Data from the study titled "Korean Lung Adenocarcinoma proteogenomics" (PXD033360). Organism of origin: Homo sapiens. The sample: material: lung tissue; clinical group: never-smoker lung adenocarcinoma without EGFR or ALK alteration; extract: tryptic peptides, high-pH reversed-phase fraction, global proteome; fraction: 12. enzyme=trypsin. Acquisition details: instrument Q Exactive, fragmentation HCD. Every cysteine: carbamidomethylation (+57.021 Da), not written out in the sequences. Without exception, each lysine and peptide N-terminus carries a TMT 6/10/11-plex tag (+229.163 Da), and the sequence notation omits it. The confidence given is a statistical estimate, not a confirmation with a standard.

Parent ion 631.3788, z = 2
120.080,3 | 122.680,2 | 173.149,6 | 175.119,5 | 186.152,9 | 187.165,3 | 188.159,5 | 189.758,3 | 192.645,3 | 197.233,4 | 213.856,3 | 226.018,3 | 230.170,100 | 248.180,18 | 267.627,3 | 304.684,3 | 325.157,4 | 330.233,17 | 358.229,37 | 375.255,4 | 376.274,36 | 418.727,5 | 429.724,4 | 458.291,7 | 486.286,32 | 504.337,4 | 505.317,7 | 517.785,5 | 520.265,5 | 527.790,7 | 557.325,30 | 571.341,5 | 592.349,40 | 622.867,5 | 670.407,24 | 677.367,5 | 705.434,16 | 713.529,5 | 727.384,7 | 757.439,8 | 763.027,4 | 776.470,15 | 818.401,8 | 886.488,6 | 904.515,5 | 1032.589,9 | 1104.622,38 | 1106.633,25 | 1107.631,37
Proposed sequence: QQAISEK
Confidence: secure, 99%
Other contenders: none
Molecular formula: C49[13C]8H98N12[15N]2O17
Monoisotopic mass: 1260.7443 Da
Precursor mass error: -1.0 ppm
Matched intensity: 59%
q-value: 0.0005
Organism: Homo sapiens
Residues the ladder does not order: none
Identified fragments: 230.17 = tag ion, 330.23 = a1+, 358.23 = b1+, 376.27 = y1+, 458.29 = a2+, 486.29 = b2+, 505.32 = y2+, 557.33 = b3+, 592.35 = y3+, 622.87 = p-NH3++, 670.41 = b4+, 705.43 = y4+, 757.44 = b5+, 776.47 = y5+, 886.49 = b6+